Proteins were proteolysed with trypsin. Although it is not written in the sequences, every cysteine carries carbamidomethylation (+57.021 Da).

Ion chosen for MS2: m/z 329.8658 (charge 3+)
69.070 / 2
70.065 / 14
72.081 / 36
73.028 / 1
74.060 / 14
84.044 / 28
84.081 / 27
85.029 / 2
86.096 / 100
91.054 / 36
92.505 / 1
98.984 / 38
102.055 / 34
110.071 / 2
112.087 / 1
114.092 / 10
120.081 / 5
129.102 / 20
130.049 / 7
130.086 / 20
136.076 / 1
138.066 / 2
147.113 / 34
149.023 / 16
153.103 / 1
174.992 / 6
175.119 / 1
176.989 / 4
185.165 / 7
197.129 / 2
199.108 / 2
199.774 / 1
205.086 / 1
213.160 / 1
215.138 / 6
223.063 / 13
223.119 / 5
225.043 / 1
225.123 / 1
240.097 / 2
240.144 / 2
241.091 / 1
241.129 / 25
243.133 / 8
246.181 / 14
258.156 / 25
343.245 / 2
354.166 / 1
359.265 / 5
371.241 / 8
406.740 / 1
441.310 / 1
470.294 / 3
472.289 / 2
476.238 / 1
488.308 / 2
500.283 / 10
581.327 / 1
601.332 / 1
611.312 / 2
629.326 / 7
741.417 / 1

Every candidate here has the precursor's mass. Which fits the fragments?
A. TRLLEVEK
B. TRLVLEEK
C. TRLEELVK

Chosen: C (TRLEELVK). Compare the matched b and y ions: 4 for A, 4 for B and 9 for C.

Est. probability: 99%
Assigned peaks: {"86.096": "immonium L/I", "72.081": "immonium V", "147.113": "y1", "102.055": "immonium E", "84.044": "immonium E-H2O", "84.081": "immonium K-NH3", "258.156": "b2", "241.129": "b2-NH3", "129.102": "y1-H2O", "130.086": "y1-NH3", "74.060": "y1++", "246.181": "y2", "500.283": "b4", "243.133": "internal LE", "371.241": "b3", "629.326": "b5", "185.165": "internal LV-CO", "215.138": "internal LE-CO", "359.265": "y3", "470.294": "y4-H2O", "240.144": "b2-H2O", "472.289": "a4", "343.245": "a3", "488.308": "y4", "611.312": "b5-H2O", "601.332": "a5", "225.123": "internal LE-H2O", "112.087": "immonium R-NH3", "213.160": "internal LV"}